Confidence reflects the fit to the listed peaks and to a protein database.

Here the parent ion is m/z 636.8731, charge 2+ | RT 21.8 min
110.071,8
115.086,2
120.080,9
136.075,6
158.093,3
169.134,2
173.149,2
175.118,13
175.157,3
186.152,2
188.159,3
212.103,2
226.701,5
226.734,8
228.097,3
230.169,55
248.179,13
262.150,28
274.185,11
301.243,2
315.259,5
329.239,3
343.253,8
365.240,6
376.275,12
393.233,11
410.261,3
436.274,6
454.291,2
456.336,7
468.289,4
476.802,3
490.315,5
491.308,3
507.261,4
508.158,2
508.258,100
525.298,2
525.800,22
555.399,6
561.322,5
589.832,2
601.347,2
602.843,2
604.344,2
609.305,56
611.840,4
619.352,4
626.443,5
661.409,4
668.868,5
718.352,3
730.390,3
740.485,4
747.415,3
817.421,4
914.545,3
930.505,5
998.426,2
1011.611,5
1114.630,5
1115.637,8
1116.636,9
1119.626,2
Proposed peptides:
* (tmt)-LLVANVGDSR 0.50
* (tmt)-LIVANVGDSR 0.50
Mass alone cannot separate the I and L versions.
Assignments for the first candidate:
158.09 → y1-NH3
175.12 → y1
230.17 → cleaved tag
262.15 → y2
315.26 → a1
343.25 → b1
456.34 → b2
555.40 → b3
626.44 → b4
718.35 → y7
740.49 → b5
817.42 → y8
930.51 → y9
1011.61 → b8

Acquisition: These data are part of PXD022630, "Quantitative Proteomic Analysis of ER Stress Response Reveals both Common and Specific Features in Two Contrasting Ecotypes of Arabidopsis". The material is from Arabidopsis thaliana. Conditions of this sample: material: whole seedlings. The digestion used trypsin. Instrument and fragmentation method: Q Exactive, HCD.